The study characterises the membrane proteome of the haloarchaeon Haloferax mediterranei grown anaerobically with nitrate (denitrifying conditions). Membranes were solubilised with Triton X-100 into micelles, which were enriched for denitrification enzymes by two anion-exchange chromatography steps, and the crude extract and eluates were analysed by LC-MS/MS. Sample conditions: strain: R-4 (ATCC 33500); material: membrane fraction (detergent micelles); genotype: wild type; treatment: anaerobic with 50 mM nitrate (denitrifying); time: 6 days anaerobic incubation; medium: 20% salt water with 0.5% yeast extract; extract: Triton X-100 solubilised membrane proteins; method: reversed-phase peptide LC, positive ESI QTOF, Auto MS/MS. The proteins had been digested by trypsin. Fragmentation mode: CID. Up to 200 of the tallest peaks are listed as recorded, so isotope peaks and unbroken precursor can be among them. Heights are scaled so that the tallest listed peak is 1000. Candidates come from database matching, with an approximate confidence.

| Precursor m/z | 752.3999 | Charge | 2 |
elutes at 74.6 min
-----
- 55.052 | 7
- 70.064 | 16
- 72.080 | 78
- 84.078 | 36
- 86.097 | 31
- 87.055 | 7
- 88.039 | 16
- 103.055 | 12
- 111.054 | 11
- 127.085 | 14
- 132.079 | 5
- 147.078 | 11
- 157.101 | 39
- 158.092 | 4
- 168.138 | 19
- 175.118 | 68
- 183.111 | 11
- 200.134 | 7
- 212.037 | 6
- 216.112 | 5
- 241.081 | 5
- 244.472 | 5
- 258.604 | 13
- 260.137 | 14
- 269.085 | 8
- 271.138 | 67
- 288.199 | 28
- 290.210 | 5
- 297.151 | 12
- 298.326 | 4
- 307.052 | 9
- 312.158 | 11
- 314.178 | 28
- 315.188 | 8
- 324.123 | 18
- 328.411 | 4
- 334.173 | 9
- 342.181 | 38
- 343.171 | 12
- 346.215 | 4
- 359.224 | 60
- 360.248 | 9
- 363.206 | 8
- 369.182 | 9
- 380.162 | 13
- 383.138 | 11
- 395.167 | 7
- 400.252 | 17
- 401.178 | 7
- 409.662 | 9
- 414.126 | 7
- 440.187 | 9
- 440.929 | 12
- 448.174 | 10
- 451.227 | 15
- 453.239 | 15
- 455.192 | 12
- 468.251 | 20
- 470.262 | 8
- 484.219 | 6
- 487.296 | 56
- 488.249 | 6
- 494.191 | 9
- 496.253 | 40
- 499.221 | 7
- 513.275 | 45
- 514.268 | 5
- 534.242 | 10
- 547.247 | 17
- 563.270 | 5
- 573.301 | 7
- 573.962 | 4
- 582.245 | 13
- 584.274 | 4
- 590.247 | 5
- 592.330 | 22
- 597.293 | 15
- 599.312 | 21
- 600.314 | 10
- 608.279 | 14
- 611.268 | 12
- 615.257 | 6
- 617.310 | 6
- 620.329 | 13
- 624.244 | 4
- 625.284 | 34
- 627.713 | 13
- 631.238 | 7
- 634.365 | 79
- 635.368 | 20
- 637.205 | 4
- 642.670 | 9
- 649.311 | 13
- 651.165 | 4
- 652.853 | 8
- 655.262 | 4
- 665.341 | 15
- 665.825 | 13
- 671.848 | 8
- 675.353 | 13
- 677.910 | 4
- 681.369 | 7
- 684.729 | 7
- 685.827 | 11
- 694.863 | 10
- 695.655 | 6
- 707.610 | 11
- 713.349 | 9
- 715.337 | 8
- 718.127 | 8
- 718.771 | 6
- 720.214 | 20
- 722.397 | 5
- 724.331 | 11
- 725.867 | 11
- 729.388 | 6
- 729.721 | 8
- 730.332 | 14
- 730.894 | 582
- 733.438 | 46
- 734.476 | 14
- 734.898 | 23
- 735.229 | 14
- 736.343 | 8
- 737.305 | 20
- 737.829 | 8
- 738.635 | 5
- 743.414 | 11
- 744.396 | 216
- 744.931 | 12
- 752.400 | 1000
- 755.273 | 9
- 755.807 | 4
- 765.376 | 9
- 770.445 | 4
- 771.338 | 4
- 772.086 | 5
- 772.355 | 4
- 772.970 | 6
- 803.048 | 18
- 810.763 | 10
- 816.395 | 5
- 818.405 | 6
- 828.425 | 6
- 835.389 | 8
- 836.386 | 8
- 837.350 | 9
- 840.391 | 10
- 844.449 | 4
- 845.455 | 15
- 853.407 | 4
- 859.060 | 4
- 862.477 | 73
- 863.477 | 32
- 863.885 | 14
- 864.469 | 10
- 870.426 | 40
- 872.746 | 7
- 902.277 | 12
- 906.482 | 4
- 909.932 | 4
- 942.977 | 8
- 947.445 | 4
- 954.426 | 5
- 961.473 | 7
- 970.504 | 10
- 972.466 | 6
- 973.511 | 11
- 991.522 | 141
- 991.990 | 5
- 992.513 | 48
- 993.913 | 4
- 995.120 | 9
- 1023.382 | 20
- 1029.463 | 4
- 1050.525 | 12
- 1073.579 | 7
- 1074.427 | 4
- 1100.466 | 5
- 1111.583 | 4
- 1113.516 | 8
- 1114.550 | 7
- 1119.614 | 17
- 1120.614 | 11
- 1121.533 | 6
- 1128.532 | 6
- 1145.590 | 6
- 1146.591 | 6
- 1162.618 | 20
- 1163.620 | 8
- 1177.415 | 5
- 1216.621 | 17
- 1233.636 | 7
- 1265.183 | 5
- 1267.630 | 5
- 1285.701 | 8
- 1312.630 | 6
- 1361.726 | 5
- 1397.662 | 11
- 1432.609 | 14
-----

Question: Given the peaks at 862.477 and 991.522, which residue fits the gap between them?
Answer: Delta = 129.045; match: glutamate (E) (residue mass 129.043).

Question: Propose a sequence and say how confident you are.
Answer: VGNAK(carb)EEVFQALR 0.90

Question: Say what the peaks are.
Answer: 175.118 y1, 288.199 y2, 487.296 y4, 634.365 y5, 733.438 y6, 862.477 y7, 991.522 y8, 1162.618 y9, 1233.636 y10, 271.138 b3, 342.181 b4, 513.275 b5, 870.426 b8, 665.341 b12++, 158.092 y1-NH3, 845.455 y7-NH3, 973.511 y8-H2O, 1145.590 y9-NH3, 573.301 y9-NH3++, 1216.621 y10-NH3, 496.253 b5-NH3, 625.284 b6-NH3, 853.407 b8-NH3, 1128.532 b10-NH3, 1312.630 b12-NH3, 314.178 a4, 752.400 prec++, 72.080 imm(V), 86.097 imm(L/I), 87.055 imm(N), 635.368 y5 13C, 863.477 y7 13C, 1146.591 y9-NH3 13C, 1163.620 y9 13C